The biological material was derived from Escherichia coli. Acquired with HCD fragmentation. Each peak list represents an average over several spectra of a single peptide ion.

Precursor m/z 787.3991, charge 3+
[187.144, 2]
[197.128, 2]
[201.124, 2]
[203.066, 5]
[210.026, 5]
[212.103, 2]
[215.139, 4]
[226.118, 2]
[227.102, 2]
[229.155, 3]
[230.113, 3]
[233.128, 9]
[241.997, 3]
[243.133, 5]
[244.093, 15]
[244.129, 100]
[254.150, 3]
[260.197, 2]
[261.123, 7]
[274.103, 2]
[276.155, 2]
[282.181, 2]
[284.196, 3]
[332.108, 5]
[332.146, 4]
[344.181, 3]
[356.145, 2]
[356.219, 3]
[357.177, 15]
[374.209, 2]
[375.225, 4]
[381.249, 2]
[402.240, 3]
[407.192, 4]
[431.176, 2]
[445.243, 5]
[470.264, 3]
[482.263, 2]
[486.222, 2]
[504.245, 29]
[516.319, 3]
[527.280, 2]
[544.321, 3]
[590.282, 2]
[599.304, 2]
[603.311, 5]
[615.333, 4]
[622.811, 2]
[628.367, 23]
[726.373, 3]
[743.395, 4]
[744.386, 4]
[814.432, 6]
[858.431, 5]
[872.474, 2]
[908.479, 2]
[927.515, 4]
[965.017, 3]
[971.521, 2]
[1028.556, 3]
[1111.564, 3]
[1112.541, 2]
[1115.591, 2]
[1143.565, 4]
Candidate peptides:
#1 KIAAGDTSN(deam)LGDTSTLADPGVVEK (90%)
Modifications: deamidation on N9 | Calculated monoisotopic mass: 2359.1755 Da | Intensity explained: 15% | Bonds covered: 9 of 23 | Protein's organism: Escherichia coli | Order not fixed by the main ion series: K1-S8, N9-T13, P19-V21, E23-K24
Peaks accounted for: 276.155 is y2+, 375.225 is y3+, 628.367 is y6+, 743.395 is y7+, 814.432 is y8+, 927.515 is y9+, 1028.556 is y10+, 1115.591 is y11+, 744.386 is b8+, 726.373 is b8-H2O+